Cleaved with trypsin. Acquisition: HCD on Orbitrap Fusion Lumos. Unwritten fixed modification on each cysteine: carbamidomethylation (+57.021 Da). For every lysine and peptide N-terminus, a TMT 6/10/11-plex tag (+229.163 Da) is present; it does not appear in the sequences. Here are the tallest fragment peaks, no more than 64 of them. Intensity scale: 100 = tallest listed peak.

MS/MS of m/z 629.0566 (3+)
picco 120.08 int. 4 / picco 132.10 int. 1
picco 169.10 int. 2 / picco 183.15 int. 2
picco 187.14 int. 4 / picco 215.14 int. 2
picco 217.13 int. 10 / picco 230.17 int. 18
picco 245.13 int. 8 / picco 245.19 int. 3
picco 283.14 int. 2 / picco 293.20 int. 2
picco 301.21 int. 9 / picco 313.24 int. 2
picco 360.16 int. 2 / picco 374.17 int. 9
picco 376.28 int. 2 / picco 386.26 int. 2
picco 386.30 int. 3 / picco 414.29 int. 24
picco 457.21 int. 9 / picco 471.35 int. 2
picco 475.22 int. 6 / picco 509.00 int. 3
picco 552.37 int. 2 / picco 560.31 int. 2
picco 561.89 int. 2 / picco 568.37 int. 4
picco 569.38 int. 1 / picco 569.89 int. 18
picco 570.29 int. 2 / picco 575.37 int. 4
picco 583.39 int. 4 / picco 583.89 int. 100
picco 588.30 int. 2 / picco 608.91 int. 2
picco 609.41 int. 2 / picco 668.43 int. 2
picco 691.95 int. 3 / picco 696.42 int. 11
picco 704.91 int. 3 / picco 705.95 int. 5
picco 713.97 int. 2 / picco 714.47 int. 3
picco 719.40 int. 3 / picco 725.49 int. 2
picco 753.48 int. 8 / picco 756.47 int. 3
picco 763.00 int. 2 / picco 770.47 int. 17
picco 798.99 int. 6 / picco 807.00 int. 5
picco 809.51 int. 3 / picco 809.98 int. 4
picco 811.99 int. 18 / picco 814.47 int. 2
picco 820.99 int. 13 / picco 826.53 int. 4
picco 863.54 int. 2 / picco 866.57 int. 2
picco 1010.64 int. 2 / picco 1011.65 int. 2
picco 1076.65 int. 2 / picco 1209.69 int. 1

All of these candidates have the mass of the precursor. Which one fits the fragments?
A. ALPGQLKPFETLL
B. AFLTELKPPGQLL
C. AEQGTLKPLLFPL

Choice A, ALPGQLKPFETLL. The number of matched b and y ions is 13 for A, 4 for B and 2 for C.

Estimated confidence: 99%
Fragment ions:
b7(2+)	583.89
b2	414.29
intact tag	230.17
b11-H2O(2+)	811.99
b10(2+)	770.47
b11(2+)	820.99
b5	696.42
internal-PF-CO	217.13
internal-PFE	374.17
b1	301.21
internal-PGQLK	753.48
internal-PF	245.13
internal-PFET	475.22
b9(2+)	705.95
internal-TL-CO	187.14
b4	568.37
b7-NH3(2+)	575.37
imm. F	120.08
b6	809.51
y2	245.19
y6	719.40
a2	386.30
internal-TL	215.14
internal-LK	471.35
internal-PFETL	588.30
internal-PGQ	283.14
y7	1076.65
a5	668.43
y1	132.10